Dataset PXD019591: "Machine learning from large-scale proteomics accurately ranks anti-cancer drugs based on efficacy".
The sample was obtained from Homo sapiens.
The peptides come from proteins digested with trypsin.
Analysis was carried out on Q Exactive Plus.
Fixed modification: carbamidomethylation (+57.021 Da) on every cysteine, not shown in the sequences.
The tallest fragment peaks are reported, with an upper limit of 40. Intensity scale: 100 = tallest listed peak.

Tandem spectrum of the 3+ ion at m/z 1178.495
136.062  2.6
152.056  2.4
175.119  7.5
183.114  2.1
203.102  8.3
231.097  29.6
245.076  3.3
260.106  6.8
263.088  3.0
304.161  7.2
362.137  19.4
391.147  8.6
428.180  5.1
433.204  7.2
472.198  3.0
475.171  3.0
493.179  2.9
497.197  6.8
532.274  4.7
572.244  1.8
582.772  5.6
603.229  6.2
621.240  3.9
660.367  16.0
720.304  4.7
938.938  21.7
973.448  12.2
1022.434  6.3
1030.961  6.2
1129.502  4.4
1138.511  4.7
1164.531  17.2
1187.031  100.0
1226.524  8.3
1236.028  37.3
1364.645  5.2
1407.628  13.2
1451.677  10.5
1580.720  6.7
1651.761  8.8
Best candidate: TEMMQVDEVPSQDS[Phospho]PGAAESSISGGMGDKVEER, 99%
PTMs: phosphorylation on S14
Formula: C138H226N39O61PS3
Theoretical neutral mass: 3532.4681 Da
Intensity explained: 90%
Bonds covered: 18 of 32
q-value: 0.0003
Taxon: Homo sapiens
Precursor neutral mass: 3532.463 Da
Order taken from the database: T1-E2, D7-V9, P10-D13, P15-A17, S21-I22, S23-D28
Identified fragments:
ion	m/z
y1	175.119
y2	304.161
y3	433.204
y4	532.274
y5	660.367
y11	1164.531
y11++	582.772
y13	1364.645
y14	1451.677
y15	1580.720
y16	1651.761
y19++	938.938
y20++	1022.434
y24++	1236.028
b2	231.097
b3	362.137
b4	493.179
b5	621.240
b6	720.304
y20-H3PO4++	973.448
y21-H3PO4++	1030.961
y23-H3PO4++	1138.511
y24-H3PO4++	1187.031
b4-H2O	475.171
b5-H2O	603.229
a2	203.102
DE internal	245.076
MQ internal	260.106
MM internal	263.088
MMQ internal	391.147
PSQD internal	428.180